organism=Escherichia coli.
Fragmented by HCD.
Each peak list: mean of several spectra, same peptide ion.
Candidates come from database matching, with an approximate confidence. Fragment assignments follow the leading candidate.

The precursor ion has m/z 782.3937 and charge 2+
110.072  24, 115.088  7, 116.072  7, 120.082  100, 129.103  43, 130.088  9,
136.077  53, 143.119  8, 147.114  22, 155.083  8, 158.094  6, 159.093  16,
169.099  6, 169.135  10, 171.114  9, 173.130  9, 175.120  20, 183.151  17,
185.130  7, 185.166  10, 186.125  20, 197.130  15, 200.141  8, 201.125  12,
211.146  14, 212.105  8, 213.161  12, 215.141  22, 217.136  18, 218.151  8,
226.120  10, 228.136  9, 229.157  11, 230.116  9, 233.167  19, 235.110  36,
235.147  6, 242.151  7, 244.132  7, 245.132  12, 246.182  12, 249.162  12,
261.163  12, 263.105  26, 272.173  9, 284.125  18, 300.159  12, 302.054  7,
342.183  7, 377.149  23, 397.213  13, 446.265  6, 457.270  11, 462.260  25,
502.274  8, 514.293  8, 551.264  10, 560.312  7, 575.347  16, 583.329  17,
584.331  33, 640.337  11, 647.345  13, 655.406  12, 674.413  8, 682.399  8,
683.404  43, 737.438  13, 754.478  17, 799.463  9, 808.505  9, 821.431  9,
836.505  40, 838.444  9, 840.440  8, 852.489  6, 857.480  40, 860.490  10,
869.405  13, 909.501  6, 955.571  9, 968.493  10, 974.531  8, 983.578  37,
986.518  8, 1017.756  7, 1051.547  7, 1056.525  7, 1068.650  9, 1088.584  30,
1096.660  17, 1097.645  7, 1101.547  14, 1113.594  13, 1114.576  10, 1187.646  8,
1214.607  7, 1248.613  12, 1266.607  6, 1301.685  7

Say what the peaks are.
{"y1 +K": 147.114, "y2 +V": 246.182, "y4 +SE": 462.260, "y5 +I": 575.347, "y6 +V": 674.413, "y7 +W": 860.490, "y8 +N": 974.531, "y9 +N": 1088.584, "y10 +V": 1187.646, "y11 +N": 1301.685, "b2 +DF": 263.105, "b3 +N": 377.149, "y1-H2O": 129.103, "y1-NH3": 130.088, "y2-NH3": 229.157, "a2": 235.110, "imm. F": 120.082, "imm. W": 159.093}

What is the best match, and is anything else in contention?
1. DFNVNNWVISEVK: 99%

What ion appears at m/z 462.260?
m/z 462.260: y4, the last 4 residues (SEVK), charge 1+.

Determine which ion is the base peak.
The annotation at m/z 120.082 is imm. F, which stands for the immonium ion of phenylalanine.

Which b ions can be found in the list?
b2 and b3.

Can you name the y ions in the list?
y1, y2, y4, y5, y6, y7, y8, y9, y10 and y11.